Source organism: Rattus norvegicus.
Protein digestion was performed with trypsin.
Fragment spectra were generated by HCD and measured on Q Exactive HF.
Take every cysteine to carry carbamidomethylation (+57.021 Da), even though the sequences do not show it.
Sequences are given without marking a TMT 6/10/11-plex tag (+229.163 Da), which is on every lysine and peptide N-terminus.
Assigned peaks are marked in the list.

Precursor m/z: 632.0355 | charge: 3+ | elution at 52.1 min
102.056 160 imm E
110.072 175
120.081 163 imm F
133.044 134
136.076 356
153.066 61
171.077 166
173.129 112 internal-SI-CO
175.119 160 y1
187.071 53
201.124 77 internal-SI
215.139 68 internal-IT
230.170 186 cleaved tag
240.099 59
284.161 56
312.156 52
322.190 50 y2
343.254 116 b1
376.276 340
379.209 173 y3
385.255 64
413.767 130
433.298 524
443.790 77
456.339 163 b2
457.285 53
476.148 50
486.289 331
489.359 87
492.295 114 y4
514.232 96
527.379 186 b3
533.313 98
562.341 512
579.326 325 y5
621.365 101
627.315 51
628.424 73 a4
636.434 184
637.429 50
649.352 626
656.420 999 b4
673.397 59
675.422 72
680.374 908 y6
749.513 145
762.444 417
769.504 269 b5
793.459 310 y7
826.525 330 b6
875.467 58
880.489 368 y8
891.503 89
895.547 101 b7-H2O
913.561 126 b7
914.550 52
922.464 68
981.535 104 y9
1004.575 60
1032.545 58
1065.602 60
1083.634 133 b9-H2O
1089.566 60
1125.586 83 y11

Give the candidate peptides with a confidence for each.
- LIAELGSTSITSLGFR: 99%

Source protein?
Protein FAM3C (Fam3c, Q810F4), residues 164 to 179.

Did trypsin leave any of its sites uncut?
None.